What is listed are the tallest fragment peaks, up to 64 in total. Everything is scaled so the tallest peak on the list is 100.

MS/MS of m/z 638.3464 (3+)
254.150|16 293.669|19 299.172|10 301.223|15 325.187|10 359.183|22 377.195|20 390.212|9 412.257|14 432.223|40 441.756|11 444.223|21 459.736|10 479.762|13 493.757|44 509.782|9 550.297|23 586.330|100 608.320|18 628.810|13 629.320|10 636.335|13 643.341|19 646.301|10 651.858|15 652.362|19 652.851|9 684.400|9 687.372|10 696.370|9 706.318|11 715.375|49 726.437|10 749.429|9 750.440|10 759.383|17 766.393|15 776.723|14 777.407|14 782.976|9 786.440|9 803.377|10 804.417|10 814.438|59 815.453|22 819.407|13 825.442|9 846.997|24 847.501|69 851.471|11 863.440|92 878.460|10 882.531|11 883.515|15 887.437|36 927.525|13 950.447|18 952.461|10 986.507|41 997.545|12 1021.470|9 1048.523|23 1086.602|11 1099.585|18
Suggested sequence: EHLHELAGVLVEPVQSR
Match probability: 0.99
Competing matches: n/a
Theoretical neutral mass: 1912.0167 Da; Matched intensity: 39%; Backbone bonds with an ion: 8 of 16; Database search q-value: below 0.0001; Neutral mass: 1912.017 Da; Order not shown by the fragments: E1-E5, A7-G8, P13-V14, Q15-R17
Ions assigned: {"y5++": 293.669, "int. PVQ": 325.187, "y3": 390.212, "b8++": 444.223, "b9++": 493.757, "b10++": 550.297, "y5": 586.330, "b5": 646.301, "y6": 715.375, "b6": 759.383, "y7": 814.438, "y15-NH3++": 815.453, "b8": 887.437, "y8": 927.525, "b9": 986.507, "b10": 1099.585}

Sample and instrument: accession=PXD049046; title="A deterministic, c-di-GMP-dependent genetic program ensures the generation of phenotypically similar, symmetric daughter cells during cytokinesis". The material is from Myxococcus xanthus. Sample details: material: cells; treatment: biotin 100 µM and cephalexin 35 µg/ml; time: 4 h; medium: 1% CTT liquid medium; extract: streptavidin enrichment of biotinylated proteins, on-bead tryptic digest. Protease for the digest: trypsin. Recorded with HCD fragmentation (instrument: Orbitrap Exploris 480).